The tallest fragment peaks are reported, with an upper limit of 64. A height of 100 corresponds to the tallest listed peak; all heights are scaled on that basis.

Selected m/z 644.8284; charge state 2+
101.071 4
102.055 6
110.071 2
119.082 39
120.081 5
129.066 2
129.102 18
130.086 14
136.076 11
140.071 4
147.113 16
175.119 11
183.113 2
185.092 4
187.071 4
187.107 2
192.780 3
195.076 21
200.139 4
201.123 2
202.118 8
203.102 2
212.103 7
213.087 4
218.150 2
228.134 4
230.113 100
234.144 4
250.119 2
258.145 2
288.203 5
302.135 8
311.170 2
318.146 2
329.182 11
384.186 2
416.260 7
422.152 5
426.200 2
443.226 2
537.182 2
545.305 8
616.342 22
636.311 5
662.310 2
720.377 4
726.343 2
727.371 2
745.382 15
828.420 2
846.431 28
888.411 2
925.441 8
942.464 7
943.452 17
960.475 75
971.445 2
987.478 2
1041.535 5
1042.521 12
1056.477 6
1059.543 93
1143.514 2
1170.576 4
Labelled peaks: y1 = 175.12, y2 = 288.20, y3 = 416.26, y4 = 545.31, y5 = 616.34, y6 = 745.38, y7 = 846.43, y8 = 960.48, y9 = 1059.54, b2 = 230.11, b3 = 329.18, b4 = 443.23, y6-H2O = 727.37, y7-H2O = 828.42, y8-H2O = 942.46, y8-NH3 = 943.45, y9-H2O = 1041.54, y9-NH3 = 1042.52, y10-NH3 = 1170.58, b2-H2O = 212.10, b2-NH3 = 213.09, b3-H2O = 311.17, b4-NH3 = 426.20, b7-H2O = 726.34, a2 = 202.12, p-NH3++ = 636.31, internal-QV-CO = 200.14, internal-QV = 228.13, internal-TQ[+0.9840]A = 302.14, imm(Q) = 101.07, imm(E) = 102.06
Interpretation: TQVNTQ[+0.9840]AEQLR
P(correct): 0.99
PTMs: deamidation on Q6; Molecular formula: C52H89N17O21; Theoretical neutral mass: 1287.6419 Da; Mass error: +0.3 ppm; Observed mass: 1287.642 Da

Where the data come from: The sample material stems from Homo sapiens. Ion dissociation was performed by HCD.